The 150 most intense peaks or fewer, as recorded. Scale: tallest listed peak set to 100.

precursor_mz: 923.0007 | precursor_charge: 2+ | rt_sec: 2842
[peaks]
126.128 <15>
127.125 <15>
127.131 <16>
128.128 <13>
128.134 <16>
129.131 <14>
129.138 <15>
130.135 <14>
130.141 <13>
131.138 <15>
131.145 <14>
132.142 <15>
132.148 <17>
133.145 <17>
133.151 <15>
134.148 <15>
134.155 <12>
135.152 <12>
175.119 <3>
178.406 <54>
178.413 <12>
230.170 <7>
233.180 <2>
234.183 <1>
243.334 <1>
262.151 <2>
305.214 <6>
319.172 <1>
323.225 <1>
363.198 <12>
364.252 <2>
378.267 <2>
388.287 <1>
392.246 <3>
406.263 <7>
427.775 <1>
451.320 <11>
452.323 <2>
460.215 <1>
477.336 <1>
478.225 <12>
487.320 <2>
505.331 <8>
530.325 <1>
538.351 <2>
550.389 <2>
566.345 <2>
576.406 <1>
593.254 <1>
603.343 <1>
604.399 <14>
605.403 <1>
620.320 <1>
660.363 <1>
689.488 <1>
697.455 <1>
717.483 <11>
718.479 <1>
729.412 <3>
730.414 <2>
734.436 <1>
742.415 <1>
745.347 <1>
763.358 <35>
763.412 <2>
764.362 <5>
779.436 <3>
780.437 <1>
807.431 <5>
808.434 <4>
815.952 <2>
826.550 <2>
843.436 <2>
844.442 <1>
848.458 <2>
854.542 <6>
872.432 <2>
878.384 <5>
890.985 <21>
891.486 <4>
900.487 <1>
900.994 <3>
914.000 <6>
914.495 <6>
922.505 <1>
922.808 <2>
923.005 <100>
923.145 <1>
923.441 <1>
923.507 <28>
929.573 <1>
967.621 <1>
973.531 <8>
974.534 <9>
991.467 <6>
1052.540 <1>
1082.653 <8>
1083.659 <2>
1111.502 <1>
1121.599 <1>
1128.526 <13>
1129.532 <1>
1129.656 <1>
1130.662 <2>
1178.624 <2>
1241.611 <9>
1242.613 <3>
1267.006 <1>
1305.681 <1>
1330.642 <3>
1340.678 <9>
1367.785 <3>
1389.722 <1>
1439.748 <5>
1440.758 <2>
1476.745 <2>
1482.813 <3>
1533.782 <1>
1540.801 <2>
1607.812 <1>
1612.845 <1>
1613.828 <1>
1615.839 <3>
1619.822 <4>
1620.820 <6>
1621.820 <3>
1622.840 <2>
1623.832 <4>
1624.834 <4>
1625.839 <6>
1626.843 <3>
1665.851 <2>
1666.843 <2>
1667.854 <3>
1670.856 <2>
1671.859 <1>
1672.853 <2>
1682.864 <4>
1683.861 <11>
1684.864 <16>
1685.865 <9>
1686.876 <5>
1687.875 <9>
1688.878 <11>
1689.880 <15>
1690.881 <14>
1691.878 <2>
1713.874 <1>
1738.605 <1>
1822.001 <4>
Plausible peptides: {"[TMTpro]-TVVLHIDGLDDTSR": 0.90}
Formula: C73[13C]7H134N20[15N]2O27; Explained intensity: 62%; Cleavages seen: 12 of 13; From protein: Armadillo repeat-containing protein 1 (ARMC1, Q9NVT9); Location: 144-157; Protein's organism: Homo sapiens; Neutral mass: 1843.987 Da
Identified fragments:
  126.128 tag reporter
  127.125 tag reporter
  127.131 tag reporter
  128.128 tag reporter
  128.134 tag reporter
  129.131 tag reporter
  129.138 tag reporter
  130.135 tag reporter
  130.141 tag reporter
  131.138 tag reporter
  131.145 tag reporter
  132.142 tag reporter
  132.148 tag reporter
  133.145 tag reporter
  133.151 tag reporter
  134.148 tag reporter
  134.155 tag reporter
  135.152 tag reporter
  175.119 y1+
  262.151 y2+
  305.214 cleaved tag
  363.198 y3+
  378.267 a1+
  406.263 b1+
  460.215 y4-H2O+
  477.336 a2+
  478.225 y4+
  487.320 b2-H2O+
  505.331 b2+
  576.406 a3+
  593.254 y5+
  604.399 b3+
  605.403 b3+ isotope
  689.488 a4+
  717.483 b4+
  745.347 y7-H2O+
  763.358 y7+
  764.362 y7+ isotope
  826.550 a5+
  854.542 b5+
  878.384 y8+
  914.000 precursor-H2O++
  914.495 precursor-H2O++ isotope
  923.005 precursor++
  923.507 precursor++ isotope
  967.621 b6+
  991.467 y9+
  1082.653 b7+
  1083.659 b7+ isotope
  1111.502 y10-NH3+
  1128.526 y10+
  1129.532 y10+ isotope
  1241.611 y11+
  1242.613 y11+ isotope
  1340.678 y12+
  1367.785 b10+
  1439.748 y13+
  1440.758 y13+ isotope
  1482.813 b11+

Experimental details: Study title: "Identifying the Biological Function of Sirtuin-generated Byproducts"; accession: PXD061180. The sample originates from Homo sapiens. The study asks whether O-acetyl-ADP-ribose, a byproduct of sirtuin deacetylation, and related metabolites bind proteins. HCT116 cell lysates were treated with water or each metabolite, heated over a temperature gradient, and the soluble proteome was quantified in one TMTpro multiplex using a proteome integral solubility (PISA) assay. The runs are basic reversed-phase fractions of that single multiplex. Experimental condition: strain: HCT116; material: cell lysate; extract: soluble fraction after 48-58 °C heat gradient; multiplexed treatments: water control, O-acetyl-ADP-ribose, ADP-ribose, nicotinamide, NAD, AMP (1 mM each). Digestion: trypsin. Data were collected with HCD fragmentation on Orbitrap Fusion Lumos.